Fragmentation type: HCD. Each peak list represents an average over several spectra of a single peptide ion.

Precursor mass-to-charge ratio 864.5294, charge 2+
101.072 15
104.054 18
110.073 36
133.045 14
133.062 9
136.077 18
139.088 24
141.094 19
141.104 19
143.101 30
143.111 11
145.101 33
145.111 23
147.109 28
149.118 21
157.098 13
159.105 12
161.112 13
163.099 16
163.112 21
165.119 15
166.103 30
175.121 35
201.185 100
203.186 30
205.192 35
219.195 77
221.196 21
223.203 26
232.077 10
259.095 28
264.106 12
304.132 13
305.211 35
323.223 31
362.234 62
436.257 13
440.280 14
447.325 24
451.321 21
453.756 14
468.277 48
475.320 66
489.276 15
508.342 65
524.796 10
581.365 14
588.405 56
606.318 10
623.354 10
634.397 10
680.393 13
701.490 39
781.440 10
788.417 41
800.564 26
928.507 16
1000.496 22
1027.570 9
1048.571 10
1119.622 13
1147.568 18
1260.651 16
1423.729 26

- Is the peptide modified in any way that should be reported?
  Yes. On the peptide: an iTRAQ 8-plex tag on the N-terminus, deamidation on N9 and an iTRAQ 8-plex tag on K11.

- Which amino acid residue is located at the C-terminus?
  It is lysine (K).

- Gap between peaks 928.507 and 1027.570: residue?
  The difference is 99.063, which corresponds to valine (V), residue mass 99.068.

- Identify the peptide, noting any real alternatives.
  1. [iTRAQ8plex]-GIIIVFTGN[Deamidated]GK[iTRAQ8plex] [99%]

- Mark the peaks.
  y1+ (451.321), y2+ (508.342), y4+ (680.393), y5+ (781.440), y6+ (928.507), y7+ (1027.570), b1+ (362.234), b2+ (475.320), b3+ (588.405), b4+ (701.490), b5+ (800.564), a2+ (447.325), cleaved tag (305.211)

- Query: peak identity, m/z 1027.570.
  The peak at m/z 1027.570 is y7+: the last 7 residues (VFTGNGK), charge 1+.